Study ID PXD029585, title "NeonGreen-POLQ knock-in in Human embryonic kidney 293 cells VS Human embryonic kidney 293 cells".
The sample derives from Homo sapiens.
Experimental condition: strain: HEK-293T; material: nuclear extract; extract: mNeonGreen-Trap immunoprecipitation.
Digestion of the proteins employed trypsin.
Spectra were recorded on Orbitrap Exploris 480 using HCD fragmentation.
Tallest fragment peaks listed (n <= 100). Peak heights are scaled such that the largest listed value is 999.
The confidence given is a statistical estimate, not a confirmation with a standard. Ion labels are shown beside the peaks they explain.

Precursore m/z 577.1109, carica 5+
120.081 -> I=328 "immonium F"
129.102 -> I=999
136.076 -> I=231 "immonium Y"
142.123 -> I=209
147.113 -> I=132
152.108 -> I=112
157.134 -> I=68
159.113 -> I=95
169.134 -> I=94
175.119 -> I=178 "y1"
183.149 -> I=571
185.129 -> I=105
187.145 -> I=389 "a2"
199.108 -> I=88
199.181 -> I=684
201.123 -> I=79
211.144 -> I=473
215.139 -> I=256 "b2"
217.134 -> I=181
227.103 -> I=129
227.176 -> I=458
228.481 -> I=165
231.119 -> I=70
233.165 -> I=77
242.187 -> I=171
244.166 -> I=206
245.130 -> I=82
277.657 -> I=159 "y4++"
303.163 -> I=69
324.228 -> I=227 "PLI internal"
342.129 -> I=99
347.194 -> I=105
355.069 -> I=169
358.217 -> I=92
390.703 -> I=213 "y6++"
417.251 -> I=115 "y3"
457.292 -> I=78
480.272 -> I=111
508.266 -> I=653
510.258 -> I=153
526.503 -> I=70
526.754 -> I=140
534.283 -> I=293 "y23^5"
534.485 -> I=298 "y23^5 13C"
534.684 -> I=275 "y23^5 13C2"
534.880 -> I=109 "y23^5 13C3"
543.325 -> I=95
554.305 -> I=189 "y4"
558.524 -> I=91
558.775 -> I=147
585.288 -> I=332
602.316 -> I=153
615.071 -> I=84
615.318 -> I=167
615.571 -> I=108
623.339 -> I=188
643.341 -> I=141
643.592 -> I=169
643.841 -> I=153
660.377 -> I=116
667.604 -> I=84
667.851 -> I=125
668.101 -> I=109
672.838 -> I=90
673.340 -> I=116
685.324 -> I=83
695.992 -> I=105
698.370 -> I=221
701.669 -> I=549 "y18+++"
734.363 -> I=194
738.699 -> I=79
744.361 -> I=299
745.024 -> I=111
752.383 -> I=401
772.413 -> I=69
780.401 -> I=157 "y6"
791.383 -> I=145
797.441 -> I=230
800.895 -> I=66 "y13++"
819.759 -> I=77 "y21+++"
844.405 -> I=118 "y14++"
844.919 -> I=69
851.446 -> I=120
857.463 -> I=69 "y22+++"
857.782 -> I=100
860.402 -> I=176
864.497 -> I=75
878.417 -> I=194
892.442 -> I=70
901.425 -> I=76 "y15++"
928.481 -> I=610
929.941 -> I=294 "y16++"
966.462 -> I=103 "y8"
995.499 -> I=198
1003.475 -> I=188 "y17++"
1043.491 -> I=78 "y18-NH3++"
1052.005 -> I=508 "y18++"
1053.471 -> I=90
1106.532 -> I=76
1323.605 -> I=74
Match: LTPLILKPFGNSISRYN(+0.98)GEPEHIER (90%)
Chemical formula: C130H205N35O39
Monoisotopic mass: 2880.5134 Da
Mass error: +1.6 ppm
Explained intensity: 30%
Backbone bonds with an ion: 14 of 24
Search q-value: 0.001
From protein: Delta(14)-sterol reductase LBR (LBR, Q14739)
Residues: 117-141
Organism: Homo sapiens
Neutral mass: 2880.518 Da
Residues whose order the peaks leave open: L1-T2, I5-K7, I13-N17, G18-E19, P20-E21, I23-E24